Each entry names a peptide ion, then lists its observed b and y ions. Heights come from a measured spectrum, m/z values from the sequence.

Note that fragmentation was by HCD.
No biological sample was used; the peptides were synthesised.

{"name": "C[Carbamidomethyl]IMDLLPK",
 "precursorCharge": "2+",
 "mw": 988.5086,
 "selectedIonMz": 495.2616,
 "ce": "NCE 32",
 "ms2": [[147.113, 11, "y1"], [244.166, 100, "y2"], [274.122, 20, "b2"], [357.250, 9, "y3"], [405.162, 2, "b3"], [470.334, 9, "y4"], [520.189, 10, "b4"], [585.361, 10, "y5"], [633.273, 4, "b5"], [716.401, 52, "y6"], [829.485, 6, "y7"], [843.410, 1, "b7"]]}

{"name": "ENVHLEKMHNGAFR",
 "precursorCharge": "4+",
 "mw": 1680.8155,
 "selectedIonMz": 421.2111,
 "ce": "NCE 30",
 "ms2": [[161.597, 1, "y2++"], [175.119, 53, "y1"], [244.093, 3, "b2"], [282.648, 4, "y5++"], [297.156, 10, "b5++"], [322.187, 59, "y2"], [343.161, 6, "b3"], [351.178, 35, "y6++"], [393.224, 23, "y3"], [401.541, 6, "y10+++"], [416.698, 28, "y7++"], [447.228, 100, "y11+++"], [450.246, 76, "y4"], [454.219, 5, "b12+++"], [480.251, 23, "y12+++"], [480.745, 24, "y8++"], [518.265, 20, "y13+++"], [545.267, 32, "y9++"], [564.289, 68, "y5"], [593.304, 73, "b5"], [601.809, 46, "y10++"], [670.338, 23, "y11++"], [701.348, 42, "y6"], [832.388, 12, "y7"], [960.483, 4, "y8"], [1089.526, 3, "y9"]]}

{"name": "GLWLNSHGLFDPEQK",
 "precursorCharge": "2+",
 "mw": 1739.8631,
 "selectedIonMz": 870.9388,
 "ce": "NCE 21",
 "ms2": [[147.113, 4, "y1"], [275.171, 9, "y2"], [357.192, 9, "b3"], [470.276, 3, "b4"], [501.267, 100, "y4"], [616.294, 6, "y5"], [636.304, 3, "y11++"], [692.846, 6, "y12++"], [763.362, 7, "y6"], [785.886, 17, "y13++"], [808.410, 7, "b7"], [842.428, 4, "y14++"], [876.446, 3, "y7"], [933.468, 11, "y8"], [978.516, 7, "b9"], [1070.526, 7, "y9"], [1125.584, 9, "b10"], [1157.559, 7, "y10"], [1240.611, 81, "b11"], [1271.601, 7, "y11"], [1337.664, 4, "b12"], [1466.706, 7, "b13"]]}

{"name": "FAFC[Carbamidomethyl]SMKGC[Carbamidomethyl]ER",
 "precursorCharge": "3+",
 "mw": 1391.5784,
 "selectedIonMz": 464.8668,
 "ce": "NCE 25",
 "ms2": [[175.119, 2, "y1"], [219.113, 12, "b2"], [325.158, 1, "y5++"], [434.194, 5, "y7++"], [514.210, 21, "y8++"], [521.214, 8, "y4"], [587.744, 100, "y9++"], [623.262, 61, "y10++"], [649.309, 4, "y5"], [780.349, 1, "y6"], [867.381, 6, "y7"]]}

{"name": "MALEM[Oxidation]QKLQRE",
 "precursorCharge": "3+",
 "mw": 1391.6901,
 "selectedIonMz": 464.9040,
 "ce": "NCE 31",
 "ms2": [[148.060, 11, "y1"], [203.085, 24, "b2"], [273.156, 1, "y4++"], [304.162, 10, "y2"], [316.169, 2, "b3"], [337.203, 2, "y5++"], [401.233, 2, "y6++"], [432.220, 18, "y3"], [474.750, 25, "y7++"], [539.271, 34, "y8++"], [545.304, 29, "y4"], [595.814, 74, "y9++"], [623.326, 4, "b10++"], [631.332, 100, "y10++"], [673.399, 14, "y5"], [801.458, 11, "y6"], [948.493, 6, "y7"], [1077.536, 3, "y8"]]}

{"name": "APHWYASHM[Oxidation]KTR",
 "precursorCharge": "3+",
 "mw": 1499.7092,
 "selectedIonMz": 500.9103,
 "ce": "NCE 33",
 "ms2": [[169.097, 24, "b2"], [175.119, 16, "y1"], [276.167, 10, "y2"], [306.156, 22, "b3"], [344.682, 17, "y5++"], [388.198, 8, "y6++"], [404.262, 26, "y3"], [407.188, 5, "b7++"], [423.716, 21, "y7++"], [505.248, 36, "y8++"], [551.297, 25, "y4"], [598.287, 100, "y9++"], [666.817, 44, "y10++"], [688.356, 8, "y5"], [715.343, 8, "y11++"], [775.388, 10, "y6"], [846.425, 14, "y7"], [1009.488, 11, "y8"]]}

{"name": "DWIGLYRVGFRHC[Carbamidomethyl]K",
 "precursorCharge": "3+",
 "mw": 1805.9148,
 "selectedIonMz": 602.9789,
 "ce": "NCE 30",
 "ms2": [[147.113, 3, "y1"], [302.114, 38, "b2"], [307.143, 1, "y2"], [415.198, 2, "b3"], [444.202, 2, "y3"], [472.219, 1, "b4"], [530.285, 1, "y8++"], [530.782, 1, "b9++"], [585.303, 1, "b5"], [604.317, 1, "b10++"], [611.817, 5, "y9++"], [668.359, 5, "y10++"], [682.367, 1, "b11++"], [696.870, 100, "y11++"], [750.897, 1, "b12++"], [753.412, 81, "y12++"], [830.912, 1, "b13++"], [846.451, 1, "y13++"], [903.462, 1, "y7"]]}

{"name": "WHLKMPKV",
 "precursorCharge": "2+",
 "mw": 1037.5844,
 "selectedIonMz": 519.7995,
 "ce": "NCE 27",
 "ms2": [[118.086, 12, "y1"], [246.181, 20, "y2"], [324.146, 100, "b2"], [343.234, 31, "y3"], [397.213, 13, "b6++"], [426.760, 91, "y7++"], [437.230, 26, "b3"], [461.260, 51, "b7++"], [696.365, 15, "b5"], [715.453, 79, "y6"], [852.512, 27, "y7"]]}

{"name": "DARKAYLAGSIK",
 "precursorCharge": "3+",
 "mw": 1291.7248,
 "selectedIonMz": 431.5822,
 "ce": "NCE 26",
 "ms2": [[147.113, 31, "y1"], [187.071, 3, "b2"], [236.137, 1, "b4++"], [238.147, 3, "y5++"], [260.197, 6, "y2"], [271.656, 8, "b5++"], [294.689, 7, "y6++"], [343.172, 2, "b3"], [347.229, 4, "y3"], [353.188, 25, "b6++"], [376.221, 4, "y7++"], [404.250, 32, "y4"], [409.730, 27, "b7++"], [445.248, 8, "b8++"], [471.267, 11, "b4"], [473.759, 3, "b9++"], [475.287, 100, "y5"], [517.275, 17, "b10++"], [542.305, 15, "b5"], [553.838, 4, "y10++"], [573.817, 8, "b11++"], [588.372, 36, "y6"], [705.368, 14, "b6"], [751.435, 9, "y7"], [818.452, 4, "b7"], [822.472, 2, "y8"], [1033.542, 5, "b10"]]}

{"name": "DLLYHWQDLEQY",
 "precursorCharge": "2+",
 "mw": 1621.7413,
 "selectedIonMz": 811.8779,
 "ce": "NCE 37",
 "ms2": [[182.081, 81, "y1"], [229.118, 81, "b2"], [310.140, 19, "y2"], [342.202, 56, "b3"], [439.182, 1, "y3"], [478.735, 2, "b7++"], [505.266, 11, "b4"], [536.248, 4, "b8++"], [552.266, 1, "y4"], [642.325, 80, "b5"], [828.404, 40, "b6"], [956.462, 31, "b7"], [1071.489, 100, "b8"], [1184.573, 20, "b9"], [1313.616, 9, "b10"]]}

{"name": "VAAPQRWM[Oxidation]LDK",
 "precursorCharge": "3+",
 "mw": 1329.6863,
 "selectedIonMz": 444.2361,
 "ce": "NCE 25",
 "ms2": [[147.113, 6, "y1"], [171.113, 37, "b2"], [242.150, 7, "b3"], [262.140, 4, "y2"], [339.203, 1, "b4"], [375.224, 2, "y3"], [432.723, 1, "y6++"], [496.753, 4, "y7++"], [522.259, 1, "y4"], [545.279, 75, "y8++"], [580.798, 100, "y9++"], [592.798, 1, "b10++"], [616.316, 98, "y10++"], [708.339, 1, "y5"], [864.440, 1, "y6"], [992.498, 1, "y7"], [1089.551, 1, "y8"]]}

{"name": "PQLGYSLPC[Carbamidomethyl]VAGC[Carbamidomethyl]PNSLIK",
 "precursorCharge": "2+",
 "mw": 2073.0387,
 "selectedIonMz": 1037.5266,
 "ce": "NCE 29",
 "ms2": [[147.113, 5, "y1"], [226.119, 63, "b2"], [260.197, 6, "y2"], [339.203, 29, "b3"], [373.281, 2, "y3"], [396.224, 16, "b4"], [460.313, 4, "y4"], [559.287, 16, "b5"], [646.320, 13, "b6"], [658.328, 5, "y12++"], [671.409, 27, "y6"], [759.404, 21, "b7"], [831.439, 6, "y7"], [888.461, 19, "y8"], [959.498, 20, "y9"], [1058.566, 7, "y10"], [1115.555, 3, "b10"], [1186.593, 2, "b11"], [1218.597, 3, "y11"], [1315.650, 100, "y12"], [1403.645, 3, "b13"], [1428.734, 8, "y13"], [1515.766, 13, "y14"], [1678.829, 3, "y15"], [1735.851, 7, "y16"], [1848.935, 4, "y17"]]}